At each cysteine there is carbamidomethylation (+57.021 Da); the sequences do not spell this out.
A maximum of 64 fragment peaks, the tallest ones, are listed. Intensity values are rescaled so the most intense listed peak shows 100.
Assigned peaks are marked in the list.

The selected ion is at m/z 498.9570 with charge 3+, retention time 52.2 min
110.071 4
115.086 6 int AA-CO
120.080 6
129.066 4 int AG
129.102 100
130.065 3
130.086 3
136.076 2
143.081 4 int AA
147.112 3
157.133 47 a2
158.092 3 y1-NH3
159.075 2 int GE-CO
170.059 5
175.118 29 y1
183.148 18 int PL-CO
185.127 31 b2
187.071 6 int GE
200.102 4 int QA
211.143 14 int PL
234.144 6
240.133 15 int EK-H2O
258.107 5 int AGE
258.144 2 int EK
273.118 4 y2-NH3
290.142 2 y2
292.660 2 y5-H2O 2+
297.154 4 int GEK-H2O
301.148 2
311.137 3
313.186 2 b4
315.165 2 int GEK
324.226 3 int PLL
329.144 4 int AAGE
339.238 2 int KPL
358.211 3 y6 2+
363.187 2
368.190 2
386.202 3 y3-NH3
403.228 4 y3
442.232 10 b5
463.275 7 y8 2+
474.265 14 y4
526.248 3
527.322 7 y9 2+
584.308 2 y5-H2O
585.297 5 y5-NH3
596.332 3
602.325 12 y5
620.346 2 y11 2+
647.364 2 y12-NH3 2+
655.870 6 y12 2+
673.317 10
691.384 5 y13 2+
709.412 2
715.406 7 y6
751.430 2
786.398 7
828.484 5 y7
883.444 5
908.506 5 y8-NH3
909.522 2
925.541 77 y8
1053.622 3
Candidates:
1. LAAGEKPLLQALDR (confidence 99%)
Calculated monoisotopic mass: 1493.8566 Da | Bonds covered: 13 of 13 | Protein match: ATP phosphoribosyltransferase regulatory subunit (hisZ, A0A0K2GGU9) | Species: Nitrospira moscoviensis | Order not shown by the fragments: none

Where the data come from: The sample was obtained from Nitrospira moscoviensis. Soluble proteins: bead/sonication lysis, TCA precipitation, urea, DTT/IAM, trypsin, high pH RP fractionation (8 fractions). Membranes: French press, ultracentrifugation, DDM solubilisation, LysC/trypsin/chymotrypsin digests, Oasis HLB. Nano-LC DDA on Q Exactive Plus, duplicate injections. Experimental condition: run type: fraction series; strain: M-1; genome: NZ_CP011801.1; material: cells; medium: NOB mineral salts medium with nitrite; setting: membrane bioreactor, steady state; extract: soluble protein fraction, high pH reversed-phase fractionated; fraction: high pH fraction 5. Protease for the digest: trypsin.